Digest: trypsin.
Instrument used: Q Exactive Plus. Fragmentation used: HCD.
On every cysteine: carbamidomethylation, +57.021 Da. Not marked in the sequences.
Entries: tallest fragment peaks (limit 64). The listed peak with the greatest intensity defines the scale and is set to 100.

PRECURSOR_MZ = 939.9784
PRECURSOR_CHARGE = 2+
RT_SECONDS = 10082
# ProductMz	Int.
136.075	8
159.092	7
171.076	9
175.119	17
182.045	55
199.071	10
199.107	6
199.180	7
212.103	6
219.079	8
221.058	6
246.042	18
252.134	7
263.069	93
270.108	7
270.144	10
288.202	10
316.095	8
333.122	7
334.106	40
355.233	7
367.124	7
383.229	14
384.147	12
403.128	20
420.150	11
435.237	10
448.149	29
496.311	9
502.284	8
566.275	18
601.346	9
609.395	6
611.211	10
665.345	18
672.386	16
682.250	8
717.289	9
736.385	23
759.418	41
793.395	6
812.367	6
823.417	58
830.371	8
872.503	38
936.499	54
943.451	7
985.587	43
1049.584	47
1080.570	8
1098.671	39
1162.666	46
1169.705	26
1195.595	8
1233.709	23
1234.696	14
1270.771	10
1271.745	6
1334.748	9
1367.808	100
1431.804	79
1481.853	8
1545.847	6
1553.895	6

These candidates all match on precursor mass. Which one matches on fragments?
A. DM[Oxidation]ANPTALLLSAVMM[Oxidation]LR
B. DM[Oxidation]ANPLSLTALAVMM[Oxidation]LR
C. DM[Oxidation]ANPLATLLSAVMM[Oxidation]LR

DM[Oxidation]ANPTALLLSAVMM[Oxidation]LR, choice A. b and y ion matches: 20 for A, 12 for B and 17 for C.

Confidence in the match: 0.90
Could also be: DM[Oxidation]ANPTALLLSAVM[Oxidation]MLR (0.10)
Assigned peaks, assuming the first:
- 175.119: y1
- 199.071: b2-CH4SO
- 199.107: internal PT
- 212.103: internal NP
- 219.079: internal M[Oxidation]A
- 252.134: internal PTA-H2O
- 263.069: b2
- 270.108: b3-CH4SO
- 270.144: internal PTA
- 288.202: y2
- 316.095: b3-H2O
- 333.122: internal M[Oxidation]AN
- 334.106: b3
- 383.229: internal PTAL
- 435.237: y3
- 448.149: b4
- 496.311: internal PTALL
- 502.284: y4-CH4SO
- 566.275: y4
- 601.346: y5-CH4SO
- 609.395: internal PTALLL
- 665.345: y5
- 672.386: y6-CH4SO
- 717.289: b7
- 736.385: y6
- 759.418: y7-CH4SO
- 812.367: b8-H2O
- 823.417: y7
- 830.371: b8
- 872.503: y8-CH4SO
- 936.499: y8
- 943.451: b9
- 985.587: y9-CH4SO
- 1049.584: y9
- 1098.671: y10-CH4SO
- 1162.666: y10
- 1169.705: y11-CH4SO
- 1233.709: y11
- 1334.748: y12
- 1367.808: y13-CH4SO
- 1431.804: y13
- 1481.853: y14-CH4SO
- 1545.847: y14